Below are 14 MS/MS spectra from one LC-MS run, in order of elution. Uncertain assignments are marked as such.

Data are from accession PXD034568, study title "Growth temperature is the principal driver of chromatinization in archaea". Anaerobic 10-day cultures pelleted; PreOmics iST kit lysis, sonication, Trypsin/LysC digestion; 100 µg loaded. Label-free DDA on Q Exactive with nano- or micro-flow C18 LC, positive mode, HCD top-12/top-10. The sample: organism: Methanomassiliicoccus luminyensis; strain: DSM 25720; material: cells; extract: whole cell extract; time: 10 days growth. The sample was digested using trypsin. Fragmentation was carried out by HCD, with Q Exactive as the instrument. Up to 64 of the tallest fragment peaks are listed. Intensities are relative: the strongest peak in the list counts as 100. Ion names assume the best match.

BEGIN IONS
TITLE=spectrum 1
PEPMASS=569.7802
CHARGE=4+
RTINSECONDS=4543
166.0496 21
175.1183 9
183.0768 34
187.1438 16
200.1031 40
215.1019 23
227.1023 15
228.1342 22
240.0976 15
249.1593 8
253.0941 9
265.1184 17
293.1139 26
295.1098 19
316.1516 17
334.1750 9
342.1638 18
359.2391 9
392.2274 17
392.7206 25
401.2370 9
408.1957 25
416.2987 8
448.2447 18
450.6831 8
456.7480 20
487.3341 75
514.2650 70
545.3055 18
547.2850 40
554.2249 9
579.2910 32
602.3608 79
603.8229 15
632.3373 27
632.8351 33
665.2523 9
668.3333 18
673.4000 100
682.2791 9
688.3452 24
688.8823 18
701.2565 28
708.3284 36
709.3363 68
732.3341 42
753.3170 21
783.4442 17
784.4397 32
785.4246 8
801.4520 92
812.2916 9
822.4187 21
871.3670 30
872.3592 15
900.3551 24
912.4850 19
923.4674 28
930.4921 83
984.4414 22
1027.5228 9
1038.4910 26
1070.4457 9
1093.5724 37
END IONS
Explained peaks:
  673.4000 y6
  801.4520 y7
  930.4921 y8
  602.3608 y5
  487.3341 y4
  200.1031 b2
  547.2850 y9^2+
  1093.5724 y9
  183.0768 b2-NH3
  784.4397 y7-NH3
  293.1139 internal YE
  392.7206 y7-NH3^2+
  456.7480 y8-H2O^2+
  912.4850 y8-H2O
  392.2274 y7-H2O^2+
  783.4442 y7-H2O
  265.1184 internal YE-CO
  603.8229 y10^2+
  1070.4457 b10
  401.2370 y7^2+
  253.0941 internal HD
  416.2987 y3
Proposed peptide: AQSEHDAM[+15.9949]IALYEQADALRK
P(correct): 0.90
Explained intensity: 47%
Precursor neutral mass: 2275.092 Da
Specificity: one end was not made by the enzyme

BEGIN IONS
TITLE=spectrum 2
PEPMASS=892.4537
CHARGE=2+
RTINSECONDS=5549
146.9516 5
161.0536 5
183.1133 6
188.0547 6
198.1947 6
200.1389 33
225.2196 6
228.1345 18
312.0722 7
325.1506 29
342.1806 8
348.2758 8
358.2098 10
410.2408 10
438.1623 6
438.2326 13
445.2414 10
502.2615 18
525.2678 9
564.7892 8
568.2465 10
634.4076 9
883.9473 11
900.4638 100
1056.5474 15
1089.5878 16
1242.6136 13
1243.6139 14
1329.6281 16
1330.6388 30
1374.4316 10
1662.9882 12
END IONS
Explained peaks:
  900.4638 y10
  200.1389 a2
  325.1506 b3-NH3
  502.2615 y6
  228.1345 b2
  1329.6281 y15
  1056.5474 y12
  1243.6139 y14 13C
  1242.6136 y14
  438.2326 b4-NH3
  883.9473 parent-NH3^2+
  445.2414 y5
  358.2098 y4
  525.2678 b5-NH3
  342.1806 b3
Proposed peptide: QVNISGEGVPAMVGSGPGK
P(correct): 0.99
Explained intensity: 66%
From protein: McrD (methyl-coenzyme M reductase operon protein D) (mcrD, A0AAT8XUI9)
Precursor neutral mass: 1782.893 Da

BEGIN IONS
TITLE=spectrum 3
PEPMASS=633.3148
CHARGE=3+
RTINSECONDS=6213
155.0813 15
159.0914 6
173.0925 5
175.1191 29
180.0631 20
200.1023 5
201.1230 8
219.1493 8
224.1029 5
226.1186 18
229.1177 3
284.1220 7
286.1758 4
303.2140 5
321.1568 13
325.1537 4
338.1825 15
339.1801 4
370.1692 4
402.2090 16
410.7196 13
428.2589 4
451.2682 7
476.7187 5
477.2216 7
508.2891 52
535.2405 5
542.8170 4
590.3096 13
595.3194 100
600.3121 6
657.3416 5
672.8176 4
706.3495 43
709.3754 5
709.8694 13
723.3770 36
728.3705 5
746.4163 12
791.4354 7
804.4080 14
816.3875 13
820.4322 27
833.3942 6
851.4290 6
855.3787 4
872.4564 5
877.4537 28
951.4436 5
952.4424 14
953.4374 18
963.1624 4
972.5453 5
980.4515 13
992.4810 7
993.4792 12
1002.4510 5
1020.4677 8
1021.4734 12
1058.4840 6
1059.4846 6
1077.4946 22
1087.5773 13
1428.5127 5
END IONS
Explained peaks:
  595.3194 y5
  508.2891 y4
  706.3495 y6-H2O
  175.1191 y1
  1077.4946 b10
  402.2090 y7-H2O^2+
  338.1825 y2
  155.0813 internal GP
  804.4080 b7
  321.1568 y2-NH3
  993.4792 y9
  1020.4677 b9
  992.4810 a9
  451.2682 y3
  284.1220 internal GPE
  159.0914 imm. W
  1059.4846 b10-H2O
  600.3121 b5
  657.3416 b6
  1002.4510 b9-H2O
Proposed peptide: KIGWN[+0.9840]GFTDGPESGIYR
P(correct): 0.90
Explained intensity: 49%
From protein: Methyl-viologen-reducing hydrogenase subunit A (MMINT_04840, R9T889)
Precursor neutral mass: 1896.923 Da

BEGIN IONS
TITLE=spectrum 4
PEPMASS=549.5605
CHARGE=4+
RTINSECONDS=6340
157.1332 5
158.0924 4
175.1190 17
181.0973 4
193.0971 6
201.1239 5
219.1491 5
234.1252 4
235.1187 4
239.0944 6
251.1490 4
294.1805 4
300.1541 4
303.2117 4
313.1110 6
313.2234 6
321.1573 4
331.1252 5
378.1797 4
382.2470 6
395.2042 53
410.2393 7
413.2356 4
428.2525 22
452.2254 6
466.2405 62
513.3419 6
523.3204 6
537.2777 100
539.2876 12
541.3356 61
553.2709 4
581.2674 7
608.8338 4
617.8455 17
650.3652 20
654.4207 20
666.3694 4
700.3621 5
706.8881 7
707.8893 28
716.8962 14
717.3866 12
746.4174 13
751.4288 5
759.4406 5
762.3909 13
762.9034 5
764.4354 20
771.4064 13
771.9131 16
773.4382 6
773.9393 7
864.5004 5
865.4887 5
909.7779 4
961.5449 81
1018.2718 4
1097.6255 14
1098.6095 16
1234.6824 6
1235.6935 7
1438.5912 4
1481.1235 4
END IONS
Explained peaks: no ion series assigned
Proposed peptide: no confident match
Precursor neutral mass: 2194.213 Da

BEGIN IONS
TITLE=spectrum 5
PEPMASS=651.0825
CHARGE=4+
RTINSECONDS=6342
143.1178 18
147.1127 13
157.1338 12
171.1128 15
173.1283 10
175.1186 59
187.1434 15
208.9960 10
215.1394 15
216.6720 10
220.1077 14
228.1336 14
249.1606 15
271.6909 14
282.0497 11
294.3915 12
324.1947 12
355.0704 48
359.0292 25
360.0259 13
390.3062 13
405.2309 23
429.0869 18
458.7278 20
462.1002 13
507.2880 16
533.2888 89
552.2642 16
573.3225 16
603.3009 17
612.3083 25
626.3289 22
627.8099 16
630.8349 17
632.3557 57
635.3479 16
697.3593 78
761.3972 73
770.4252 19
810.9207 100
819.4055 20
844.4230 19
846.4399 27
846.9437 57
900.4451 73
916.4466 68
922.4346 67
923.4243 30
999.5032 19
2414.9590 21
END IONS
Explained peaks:
  697.3593 b13^2+
  900.4451 b8
  922.4346 y7
  175.1186 y1
  612.3083 b11^2+
  999.5032 b9
  603.3009 b11-H2O^2+
  215.1394 b2
  187.1434 a2
Proposed peptide: TLRDGIEDVHSLGLTAMEVQM[+15.9949]LR with an M+1 precursor
P(correct): 0.40
Close rivals: TLRDGIEDVHSLGLTAM[+15.9949]EVQMLR with an M+1 precursor (0.30); TLRDGIEDVHSLGLTAM[+15.9949]EVQ[+0.9840]MLR (0.15)
Precursor neutral mass: 2600.301 Da (M+1 peak)

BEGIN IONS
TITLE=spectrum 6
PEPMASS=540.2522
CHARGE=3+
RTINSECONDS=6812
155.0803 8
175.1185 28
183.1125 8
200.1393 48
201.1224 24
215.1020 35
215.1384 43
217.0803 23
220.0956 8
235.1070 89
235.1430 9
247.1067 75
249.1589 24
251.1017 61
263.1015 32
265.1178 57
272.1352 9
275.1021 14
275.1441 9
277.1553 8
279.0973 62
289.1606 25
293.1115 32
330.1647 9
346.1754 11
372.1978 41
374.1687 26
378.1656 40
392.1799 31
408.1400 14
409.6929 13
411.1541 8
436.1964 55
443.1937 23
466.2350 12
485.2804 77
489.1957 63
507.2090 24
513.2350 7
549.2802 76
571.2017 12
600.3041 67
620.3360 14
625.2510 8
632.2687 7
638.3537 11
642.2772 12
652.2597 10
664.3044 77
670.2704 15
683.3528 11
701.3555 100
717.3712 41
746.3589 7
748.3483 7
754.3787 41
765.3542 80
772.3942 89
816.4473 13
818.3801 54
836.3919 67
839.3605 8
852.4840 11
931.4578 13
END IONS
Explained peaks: no ion series assigned
Proposed peptide: none found
Precursor neutral mass: 1617.735 Da

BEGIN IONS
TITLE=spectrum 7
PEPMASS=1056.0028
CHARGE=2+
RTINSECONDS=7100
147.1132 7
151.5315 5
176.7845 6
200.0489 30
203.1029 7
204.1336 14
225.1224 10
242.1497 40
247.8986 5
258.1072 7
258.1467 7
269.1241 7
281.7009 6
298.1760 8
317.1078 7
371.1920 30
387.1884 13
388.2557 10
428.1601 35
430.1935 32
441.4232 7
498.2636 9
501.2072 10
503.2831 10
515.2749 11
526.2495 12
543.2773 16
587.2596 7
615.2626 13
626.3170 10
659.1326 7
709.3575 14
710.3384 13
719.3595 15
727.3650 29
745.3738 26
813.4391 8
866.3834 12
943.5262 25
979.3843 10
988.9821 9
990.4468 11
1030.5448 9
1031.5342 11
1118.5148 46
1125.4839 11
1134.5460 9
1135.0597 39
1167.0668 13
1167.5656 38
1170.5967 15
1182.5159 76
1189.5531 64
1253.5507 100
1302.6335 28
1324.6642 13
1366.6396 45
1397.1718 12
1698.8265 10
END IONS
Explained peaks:
  1253.5507 y13
  1182.5159 y12
  1189.5531 y13-CH4SO
  1118.5148 y12-CH4SO
  1366.6396 y14
  242.1497 internal IAG
  430.1935 internal LSDN
  727.3650 b7-H2O
  1302.6335 y14-CH4SO
  745.3738 b7
  719.3595 y7
  204.1336 y2
  615.2626 b6-NH3
  1125.4839 y11
  503.2831 y5
  388.2557 y4
  298.1760 b3-H2O
  258.1467 y3-NH3
  317.1078 internal SDN
  203.1029 b2
  147.1132 y1
Proposed peptide: TTLSDNLIAGAGMM[+15.9949]SEDLAGK
P(correct): 0.85
Close rivals: TTLSDNLIAGAGM[+15.9949]MSEDLAGK (0.10)
Explained intensity: 54%
From protein: Elongation factor 2 (fusA, A0A1N5VJN9)
Precursor neutral mass: 2109.991 Da

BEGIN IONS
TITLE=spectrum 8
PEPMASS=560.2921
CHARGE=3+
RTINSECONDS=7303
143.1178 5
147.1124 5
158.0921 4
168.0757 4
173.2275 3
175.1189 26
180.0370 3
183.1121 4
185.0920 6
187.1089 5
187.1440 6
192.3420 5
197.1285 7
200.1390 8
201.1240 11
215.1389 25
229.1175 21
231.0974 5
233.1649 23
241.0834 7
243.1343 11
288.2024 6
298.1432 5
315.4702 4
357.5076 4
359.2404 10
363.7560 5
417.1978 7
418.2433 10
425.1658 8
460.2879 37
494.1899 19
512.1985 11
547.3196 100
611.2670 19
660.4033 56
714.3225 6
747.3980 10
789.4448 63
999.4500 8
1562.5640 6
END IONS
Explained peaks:
  547.3196 y5
  789.4448 y7
  660.4033 y6
  460.2879 y4
  175.1189 y1
  215.1389 internal EI-CO
  229.1175 internal VE
  201.1240 internal IS
  243.1343 internal EI
  359.2404 y3
  241.0834 b2-H2O
  417.1978 internal TSVE
  288.2024 y2
  231.0974 a2
  187.1089 internal SV
  158.0921 y1-NH3
  183.1121 internal IS-H2O
Proposed peptide: EETTSVEIEISTALR with an M+1 precursor
P(correct): 0.99
Explained intensity: 68%
From protein: Transcriptional regulator, TrmB (MMINT_05580, R9T5S4)
Precursor neutral mass: 1677.854 Da (M+1 peak)

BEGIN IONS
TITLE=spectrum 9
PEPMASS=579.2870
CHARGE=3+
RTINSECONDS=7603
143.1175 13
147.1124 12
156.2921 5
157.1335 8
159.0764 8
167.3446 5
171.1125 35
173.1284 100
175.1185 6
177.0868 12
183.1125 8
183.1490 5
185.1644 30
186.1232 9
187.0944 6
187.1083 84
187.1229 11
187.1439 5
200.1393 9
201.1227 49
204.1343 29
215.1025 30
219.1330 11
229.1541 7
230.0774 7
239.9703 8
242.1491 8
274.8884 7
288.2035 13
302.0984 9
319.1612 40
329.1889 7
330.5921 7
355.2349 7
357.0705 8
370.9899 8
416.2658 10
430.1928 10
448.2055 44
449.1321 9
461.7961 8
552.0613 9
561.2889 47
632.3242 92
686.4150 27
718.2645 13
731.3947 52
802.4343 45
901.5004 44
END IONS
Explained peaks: no ion series assigned
Proposed peptide: unassigned
Precursor neutral mass: 1734.839 Da

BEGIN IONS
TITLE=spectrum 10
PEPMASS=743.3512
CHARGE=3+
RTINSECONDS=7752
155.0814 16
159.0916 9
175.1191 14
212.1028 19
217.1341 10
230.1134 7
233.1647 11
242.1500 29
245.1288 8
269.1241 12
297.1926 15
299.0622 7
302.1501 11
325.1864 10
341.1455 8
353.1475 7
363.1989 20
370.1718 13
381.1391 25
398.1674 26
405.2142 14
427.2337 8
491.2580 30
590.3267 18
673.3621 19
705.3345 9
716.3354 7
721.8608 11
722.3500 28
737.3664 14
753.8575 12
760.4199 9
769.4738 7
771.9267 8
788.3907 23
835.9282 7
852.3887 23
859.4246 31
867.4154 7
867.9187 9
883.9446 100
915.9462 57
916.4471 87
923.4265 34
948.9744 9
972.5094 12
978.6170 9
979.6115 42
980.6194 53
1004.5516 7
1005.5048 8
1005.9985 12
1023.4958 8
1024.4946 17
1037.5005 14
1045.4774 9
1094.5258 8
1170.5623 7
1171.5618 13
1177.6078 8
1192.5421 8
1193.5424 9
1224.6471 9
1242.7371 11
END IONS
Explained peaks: no ion series assigned
Proposed peptide: no peptide assigned
Precursor neutral mass: 2227.032 Da

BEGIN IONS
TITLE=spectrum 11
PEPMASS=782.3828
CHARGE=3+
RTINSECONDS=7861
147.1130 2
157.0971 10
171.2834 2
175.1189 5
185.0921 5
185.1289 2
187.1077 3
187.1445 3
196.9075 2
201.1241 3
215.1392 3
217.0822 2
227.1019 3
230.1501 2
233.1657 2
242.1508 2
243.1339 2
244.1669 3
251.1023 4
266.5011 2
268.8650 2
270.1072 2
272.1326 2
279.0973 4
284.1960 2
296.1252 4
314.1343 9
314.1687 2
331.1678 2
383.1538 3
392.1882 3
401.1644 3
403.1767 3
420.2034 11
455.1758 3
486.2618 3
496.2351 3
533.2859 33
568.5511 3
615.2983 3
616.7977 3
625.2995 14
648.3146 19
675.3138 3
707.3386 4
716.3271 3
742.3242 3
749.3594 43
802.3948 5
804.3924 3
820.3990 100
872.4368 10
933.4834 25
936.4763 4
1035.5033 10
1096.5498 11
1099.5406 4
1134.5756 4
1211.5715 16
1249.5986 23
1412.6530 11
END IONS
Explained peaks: no ion series assigned
Proposed peptide: no reliable match
Precursor neutral mass: 2344.127 Da

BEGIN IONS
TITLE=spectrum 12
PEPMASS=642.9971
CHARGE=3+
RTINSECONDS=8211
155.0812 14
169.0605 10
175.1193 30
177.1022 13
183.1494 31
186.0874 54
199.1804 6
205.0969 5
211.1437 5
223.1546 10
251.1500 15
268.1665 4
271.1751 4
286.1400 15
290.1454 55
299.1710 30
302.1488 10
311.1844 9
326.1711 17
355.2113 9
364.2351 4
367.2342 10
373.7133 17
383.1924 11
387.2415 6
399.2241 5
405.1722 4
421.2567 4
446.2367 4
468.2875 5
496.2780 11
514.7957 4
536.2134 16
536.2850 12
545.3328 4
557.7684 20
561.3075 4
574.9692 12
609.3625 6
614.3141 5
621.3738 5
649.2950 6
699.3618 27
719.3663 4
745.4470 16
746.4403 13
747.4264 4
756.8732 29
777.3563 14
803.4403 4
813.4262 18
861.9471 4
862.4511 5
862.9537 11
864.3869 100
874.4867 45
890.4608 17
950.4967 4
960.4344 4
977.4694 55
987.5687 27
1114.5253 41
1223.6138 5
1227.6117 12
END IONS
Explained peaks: no ion series assigned
Proposed peptide: no confident match
Precursor neutral mass: 1925.969 Da

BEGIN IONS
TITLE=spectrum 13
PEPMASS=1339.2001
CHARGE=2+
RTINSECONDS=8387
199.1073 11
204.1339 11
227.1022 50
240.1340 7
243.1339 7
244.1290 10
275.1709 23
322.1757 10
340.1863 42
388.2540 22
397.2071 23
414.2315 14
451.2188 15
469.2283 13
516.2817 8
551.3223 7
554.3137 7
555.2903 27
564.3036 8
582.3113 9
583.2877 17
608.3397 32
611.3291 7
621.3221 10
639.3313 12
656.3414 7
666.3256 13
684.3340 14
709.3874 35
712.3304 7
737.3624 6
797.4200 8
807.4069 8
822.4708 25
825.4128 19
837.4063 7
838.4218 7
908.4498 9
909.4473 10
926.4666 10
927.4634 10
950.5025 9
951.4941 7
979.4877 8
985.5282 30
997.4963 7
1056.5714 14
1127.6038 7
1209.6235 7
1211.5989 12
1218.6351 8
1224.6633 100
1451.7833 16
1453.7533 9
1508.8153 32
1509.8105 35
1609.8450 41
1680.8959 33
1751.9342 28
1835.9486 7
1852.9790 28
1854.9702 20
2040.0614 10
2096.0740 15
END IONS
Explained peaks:
  1224.6633 b13
  1509.8105 b16
  2096.0740 b22-NH3
  684.3340 b8
  666.3256 b8-H2O
  564.3036 y4
Proposed peptide: NGVPSASARTLAVIGDLKGMSSEFLR with an M+1 precursor
P(correct): 0.50
Close rivals: ASLDRIEAERPVETALSHPWDRK with an M+1 precursor (0.15)
Precursor neutral mass: 2676.386 Da (M+1 peak)

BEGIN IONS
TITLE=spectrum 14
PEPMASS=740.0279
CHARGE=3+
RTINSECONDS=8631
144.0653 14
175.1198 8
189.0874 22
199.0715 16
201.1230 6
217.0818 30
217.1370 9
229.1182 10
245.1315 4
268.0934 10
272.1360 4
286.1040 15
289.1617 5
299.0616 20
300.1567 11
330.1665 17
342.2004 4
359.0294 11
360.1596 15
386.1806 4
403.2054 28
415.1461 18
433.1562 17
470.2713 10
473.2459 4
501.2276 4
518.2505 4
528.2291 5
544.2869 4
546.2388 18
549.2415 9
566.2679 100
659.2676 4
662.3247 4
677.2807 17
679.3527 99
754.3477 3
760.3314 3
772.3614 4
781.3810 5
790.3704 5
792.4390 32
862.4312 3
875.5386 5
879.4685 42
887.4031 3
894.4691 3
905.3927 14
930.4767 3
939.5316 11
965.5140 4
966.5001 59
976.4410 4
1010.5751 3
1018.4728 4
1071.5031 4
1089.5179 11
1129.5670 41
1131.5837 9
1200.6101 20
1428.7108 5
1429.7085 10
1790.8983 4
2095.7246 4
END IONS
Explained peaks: no ion series assigned
Proposed peptide: none found
Precursor neutral mass: 2217.062 Da